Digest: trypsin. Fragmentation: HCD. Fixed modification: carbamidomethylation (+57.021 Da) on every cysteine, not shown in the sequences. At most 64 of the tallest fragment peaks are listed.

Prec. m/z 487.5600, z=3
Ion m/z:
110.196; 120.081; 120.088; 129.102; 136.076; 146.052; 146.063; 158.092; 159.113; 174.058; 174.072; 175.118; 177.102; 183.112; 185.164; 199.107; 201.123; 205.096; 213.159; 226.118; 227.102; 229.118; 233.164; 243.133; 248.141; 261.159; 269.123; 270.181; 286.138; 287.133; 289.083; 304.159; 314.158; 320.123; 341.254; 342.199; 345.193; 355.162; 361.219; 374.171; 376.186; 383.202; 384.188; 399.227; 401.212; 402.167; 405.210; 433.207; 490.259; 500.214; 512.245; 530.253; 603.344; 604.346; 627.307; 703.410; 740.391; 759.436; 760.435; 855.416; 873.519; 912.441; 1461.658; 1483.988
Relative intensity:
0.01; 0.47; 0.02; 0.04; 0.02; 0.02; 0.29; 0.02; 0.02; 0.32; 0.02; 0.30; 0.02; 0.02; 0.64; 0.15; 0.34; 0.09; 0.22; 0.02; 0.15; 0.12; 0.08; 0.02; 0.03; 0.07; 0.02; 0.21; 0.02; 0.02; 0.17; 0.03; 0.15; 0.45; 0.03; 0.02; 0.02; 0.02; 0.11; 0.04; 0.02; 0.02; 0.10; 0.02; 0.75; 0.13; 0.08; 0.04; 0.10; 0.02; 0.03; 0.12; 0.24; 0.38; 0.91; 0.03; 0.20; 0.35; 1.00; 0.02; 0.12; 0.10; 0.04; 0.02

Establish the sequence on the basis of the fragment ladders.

Converting the precursor at m/z 487.5600 (3+) to neutral mass gives 1459.658 Da.

y ions, from the C-terminus, starting at water plus a proton (19.018):
y1 175.118: +156.100 = R
y2 304.159: +129.041 = E
y3 401.212: +97.053 = P
y4 530.253: +129.041 = E
y5 627.307: +97.054 = P
y6 740.391: +113.084 = L/I
y7 855.416: +115.025 = D
y8 912.441: +57.025 = G
Subtract the last y ion from the whole peptide (MH+): 548.22 = a gap (residues unknown)

The b series is read from the N-terminus and starts from a proton (1.007):
b1 174.058: +173.051 = M with the terminal +42.01
b2 289.083: +115.025 = D
b3 402.167: +113.084 = L/I

Given the precursor mass, the b ion at 402.167 and the y ion at 912.441 break bonds that are 147.06 apart: F

[Acetyl]-MDLFGDLPEPER is the matched peptide, and its calculated mass is 1459.665 Da. The steps do not tell L from I, so the letters chosen there are not shown by the ladders.

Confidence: secure, 99%
Identified fragments: 120.081 -> Imm-F; 146.063 -> a1; 158.092 -> y1-NH3; 174.058 -> b1; 175.118 -> y1; 177.102 -> FG-CO internal; 199.107 -> PE-CO internal; 201.123 -> DL-CO internal; 205.096 -> FG internal; 227.102 -> PE internal; 229.118 -> DL internal; 233.164 -> LF-CO internal; 261.159 -> LF internal; 286.138 -> GDL internal; 287.133 -> y2-NH3; 289.083 -> b2; 304.159 -> y2; 314.158 -> y5(2+); 320.123 -> FGD internal; 374.171 -> a3; 376.186 -> DLF internal; 383.202 -> y3-H2O; 384.188 -> y3-NH3; 401.212 -> y3; 402.167 -> b3; 433.207 -> DLFG internal; 512.245 -> y4-H2O; 530.253 -> y4; 627.307 -> y5; 740.391 -> y6; 855.416 -> y7; 912.441 -> y8
Probable co-eluting peptide: VLGVLEVSR/2 at m/z 486.30, with 213.159 -> b2; 270.181 -> b3; 361.219 -> y3; 490.259 -> y4; 603.344 -> y5; 759.436 -> y7